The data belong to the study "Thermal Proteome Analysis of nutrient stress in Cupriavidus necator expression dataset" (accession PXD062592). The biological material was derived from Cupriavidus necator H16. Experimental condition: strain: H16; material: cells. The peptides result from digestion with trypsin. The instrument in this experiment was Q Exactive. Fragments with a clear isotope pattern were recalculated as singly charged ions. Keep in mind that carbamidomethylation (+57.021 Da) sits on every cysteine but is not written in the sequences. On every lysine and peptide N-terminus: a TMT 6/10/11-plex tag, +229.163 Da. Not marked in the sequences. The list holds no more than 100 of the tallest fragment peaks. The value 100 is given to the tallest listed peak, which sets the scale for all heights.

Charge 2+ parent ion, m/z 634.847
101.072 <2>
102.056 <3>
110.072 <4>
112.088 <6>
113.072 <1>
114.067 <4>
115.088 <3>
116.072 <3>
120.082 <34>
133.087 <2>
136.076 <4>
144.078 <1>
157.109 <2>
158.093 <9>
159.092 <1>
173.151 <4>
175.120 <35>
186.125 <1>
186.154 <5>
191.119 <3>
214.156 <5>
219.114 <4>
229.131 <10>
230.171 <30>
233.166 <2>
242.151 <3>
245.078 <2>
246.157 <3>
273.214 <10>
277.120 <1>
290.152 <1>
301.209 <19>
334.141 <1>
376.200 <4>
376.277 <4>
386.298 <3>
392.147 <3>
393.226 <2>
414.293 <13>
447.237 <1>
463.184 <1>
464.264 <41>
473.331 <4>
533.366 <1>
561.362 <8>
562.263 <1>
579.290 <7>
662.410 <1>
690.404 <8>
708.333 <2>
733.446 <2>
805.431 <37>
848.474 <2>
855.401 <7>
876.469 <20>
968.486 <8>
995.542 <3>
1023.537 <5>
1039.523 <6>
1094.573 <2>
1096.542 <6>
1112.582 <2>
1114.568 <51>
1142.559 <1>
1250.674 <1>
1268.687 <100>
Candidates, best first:
- ALFEDAFAR (prob. 99%)
Modifications: only the fixed ones; Elemental formula: C56[13C]4H90N13[15N]O16; Calculated mass: 1267.6764 Da; Share of listed intensity explained: 79%; Cleavages seen: 8 of 8; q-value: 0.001; Organism: Cupriavidus necator; Observed mass: 1267.679 Da
Assignments:
102.06 imm(E)
112.09 imm(R-NH3)
120.08 imm(F)
157.11 y1-H2O
158.09 y1-NH3
175.12 y1
191.12 AF-CO internal
219.11 AF internal
229.13 y2-NH3
230.17 cleaved tag
245.08 ED internal
246.16 y2
273.21 a1
277.12 FE internal
290.15 y5(2+)
301.21 b1
334.14 DAF internal
376.20 y3-NH3
386.30 a2
392.15 FED internal
393.23 y3
414.29 b2
447.24 y4-NH3
463.18 FEDA internal
464.26 y4
533.37 a3
561.36 b3
562.26 y5-NH3
579.29 y5
662.41 a4
690.40 b4
708.33 y6
805.43 b5
848.47 a6
855.40 y7
876.47 b6
968.49 y8
995.54 a7
1023.54 b7
1094.57 b8
1268.69 precursor